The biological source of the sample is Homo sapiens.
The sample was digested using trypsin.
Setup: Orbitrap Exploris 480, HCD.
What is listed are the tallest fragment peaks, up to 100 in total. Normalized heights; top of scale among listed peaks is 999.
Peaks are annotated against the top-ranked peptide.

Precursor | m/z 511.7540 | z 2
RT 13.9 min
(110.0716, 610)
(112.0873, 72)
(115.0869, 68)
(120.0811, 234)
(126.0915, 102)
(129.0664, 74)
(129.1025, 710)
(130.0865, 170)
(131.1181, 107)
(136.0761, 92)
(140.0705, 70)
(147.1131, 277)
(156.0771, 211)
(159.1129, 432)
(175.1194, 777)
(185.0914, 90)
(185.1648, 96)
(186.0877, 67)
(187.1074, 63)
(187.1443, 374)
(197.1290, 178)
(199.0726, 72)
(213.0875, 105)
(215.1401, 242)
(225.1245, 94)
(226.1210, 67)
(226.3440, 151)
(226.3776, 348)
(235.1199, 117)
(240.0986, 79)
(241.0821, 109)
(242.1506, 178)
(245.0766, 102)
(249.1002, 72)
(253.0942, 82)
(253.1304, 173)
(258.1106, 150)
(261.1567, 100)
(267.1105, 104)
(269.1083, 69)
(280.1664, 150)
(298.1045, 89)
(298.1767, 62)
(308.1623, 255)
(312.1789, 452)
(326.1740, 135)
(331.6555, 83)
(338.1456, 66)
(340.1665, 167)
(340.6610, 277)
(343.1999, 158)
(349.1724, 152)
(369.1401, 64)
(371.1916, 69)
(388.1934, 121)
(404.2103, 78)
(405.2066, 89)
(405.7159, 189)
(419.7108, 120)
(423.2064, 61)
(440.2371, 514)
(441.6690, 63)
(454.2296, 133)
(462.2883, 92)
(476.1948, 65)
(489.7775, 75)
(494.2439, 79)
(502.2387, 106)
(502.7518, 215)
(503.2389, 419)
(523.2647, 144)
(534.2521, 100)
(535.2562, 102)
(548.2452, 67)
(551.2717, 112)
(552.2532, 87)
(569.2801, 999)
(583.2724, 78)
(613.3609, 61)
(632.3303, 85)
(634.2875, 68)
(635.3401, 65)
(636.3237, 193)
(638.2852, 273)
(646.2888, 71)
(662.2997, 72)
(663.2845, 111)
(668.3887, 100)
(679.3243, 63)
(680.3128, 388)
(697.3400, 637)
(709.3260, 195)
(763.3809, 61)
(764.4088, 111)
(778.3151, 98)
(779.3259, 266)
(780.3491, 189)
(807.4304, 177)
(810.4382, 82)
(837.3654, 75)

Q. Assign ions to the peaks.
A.
175.1194 y1 +R
312.1789 y2 +H
440.2371 y3 +Q
569.2801 y4 +E
697.3400 y5 +Q
349.1724 y5++
405.7159 y6++ +L
213.0875 b2 +[-17.0265]-QT
326.1740 b3 +L
454.2296 b4 +Q
583.2724 b5 +E
423.2064 y3-NH3
551.2717 y4-H2O
552.2532 y4-NH3
679.3243 y5-H2O
680.3128 y5-NH3
340.1665 y5-H2O++
340.6610 y5-NH3++
308.1623 b3-H2O
185.0914 a2
298.1767 a3
502.7518 precursor-H2O++
503.2389 precursor-NH3++
187.1443 internal-TL-CO
197.1290 internal-TL-H2O
215.1401 internal-TL
240.0986 internal-QE-H2O
242.1506 internal-LQ
258.1106 internal-QE
343.1999 internal-TLQ
371.1916 internal-LQE
110.0716 immonium H
112.0873 immonium R-NH3

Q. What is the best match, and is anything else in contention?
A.
1) [-17.0265]-QTLQEQHR 0.99

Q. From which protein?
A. Pleckstrin homology domain-containing family A member 7 (PLEKHA7, Q6IQ23), residues 790 to 797.

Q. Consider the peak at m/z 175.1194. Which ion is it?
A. m/z 175.1194 represents y1, namely the last residue (R), charge 1+.